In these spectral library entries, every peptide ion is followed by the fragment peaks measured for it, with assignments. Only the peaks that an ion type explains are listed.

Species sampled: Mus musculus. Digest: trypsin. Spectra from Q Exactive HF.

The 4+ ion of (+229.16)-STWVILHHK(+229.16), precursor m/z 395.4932
159.092	93	immonium W
185.165	12	internal VI-CO
213.160	9	internal VI
223.155	9	internal LH-CO
230.170	65	tag ion
251.150	23	internal LH
257.171	46	y2++
275.125	15	internal HH
289.207	12	a1
317.202	39	b1
325.700	40	y3++
364.234	12	internal ILH
376.276	87	y1
382.242	9	y4++
390.255	32	a2
400.239	19	b2-H2O
418.250	66	b2
438.784	6	y5++
513.335	100	y2
576.334	21	a3
586.319	6	b3-H2O
604.329	22	b3
650.394	9	y3
Probability correct: 0.99